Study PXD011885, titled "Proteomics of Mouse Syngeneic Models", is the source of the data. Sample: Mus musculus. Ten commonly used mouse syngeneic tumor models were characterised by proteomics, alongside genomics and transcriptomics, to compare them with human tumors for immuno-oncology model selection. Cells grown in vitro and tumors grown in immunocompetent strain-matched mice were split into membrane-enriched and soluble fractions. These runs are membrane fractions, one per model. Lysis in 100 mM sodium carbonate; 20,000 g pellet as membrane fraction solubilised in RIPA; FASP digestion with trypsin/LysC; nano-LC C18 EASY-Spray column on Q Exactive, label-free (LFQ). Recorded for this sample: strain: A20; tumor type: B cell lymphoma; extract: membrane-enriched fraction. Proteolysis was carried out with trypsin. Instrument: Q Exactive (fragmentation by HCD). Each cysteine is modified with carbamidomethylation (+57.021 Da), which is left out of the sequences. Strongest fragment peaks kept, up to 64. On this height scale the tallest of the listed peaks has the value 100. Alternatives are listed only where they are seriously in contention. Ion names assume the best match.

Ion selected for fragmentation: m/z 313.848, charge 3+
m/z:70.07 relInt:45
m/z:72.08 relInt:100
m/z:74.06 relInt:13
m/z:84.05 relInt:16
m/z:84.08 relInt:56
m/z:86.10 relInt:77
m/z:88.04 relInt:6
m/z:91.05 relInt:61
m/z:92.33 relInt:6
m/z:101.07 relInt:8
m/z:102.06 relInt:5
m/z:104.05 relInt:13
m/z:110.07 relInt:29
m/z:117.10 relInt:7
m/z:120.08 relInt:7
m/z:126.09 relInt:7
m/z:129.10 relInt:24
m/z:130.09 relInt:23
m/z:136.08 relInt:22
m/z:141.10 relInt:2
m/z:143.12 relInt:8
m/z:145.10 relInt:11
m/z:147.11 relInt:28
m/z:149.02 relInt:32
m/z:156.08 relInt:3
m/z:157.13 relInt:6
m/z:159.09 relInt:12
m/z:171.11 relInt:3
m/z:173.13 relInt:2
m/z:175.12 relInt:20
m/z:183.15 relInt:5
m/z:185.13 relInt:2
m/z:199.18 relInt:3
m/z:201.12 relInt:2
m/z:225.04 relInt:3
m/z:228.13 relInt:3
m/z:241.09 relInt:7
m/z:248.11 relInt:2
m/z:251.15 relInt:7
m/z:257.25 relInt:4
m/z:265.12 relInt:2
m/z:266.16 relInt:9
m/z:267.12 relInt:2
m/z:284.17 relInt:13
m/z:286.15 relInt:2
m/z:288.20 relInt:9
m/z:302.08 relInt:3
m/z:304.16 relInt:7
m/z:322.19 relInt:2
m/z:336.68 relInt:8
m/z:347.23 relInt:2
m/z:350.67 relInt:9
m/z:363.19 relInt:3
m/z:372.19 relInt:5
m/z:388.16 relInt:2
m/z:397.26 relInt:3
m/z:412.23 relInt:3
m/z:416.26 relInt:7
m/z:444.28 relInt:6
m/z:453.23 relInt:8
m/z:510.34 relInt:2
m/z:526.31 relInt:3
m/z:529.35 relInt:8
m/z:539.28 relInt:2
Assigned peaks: 147.11 = y_1, 74.06 = y_1++, 284.17 = y_2, 397.26 = y_3, 510.34 = y_4, 228.13 = b_2, 129.10 = y_1-H2O, 130.09 = y_1-NH3, 266.16 = y_2-H2O, 412.23 = y_7-NH3++, 72.08 = immonium V, 84.05 = immonium Q-NH3, 84.08 = immonium K-NH3, 86.10 = immonium L/I, 88.04 = immonium D, 101.07 = immonium Q, 110.07 = immonium H
Candidate peptides:
* VQSDLLHK, probability 95%
Modifications: none
Formula: C41H70N12O13
Calculated mass: 938.5185 Da
Intensity explained: 51%
Bond coverage: 5 of 7
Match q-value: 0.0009
From protein: Sodium-coupled neutral amino acid symporter 1 (Slc38a1, Q8K2P7)
Position in protein: 335-342
Neutral mass: 938.522 Da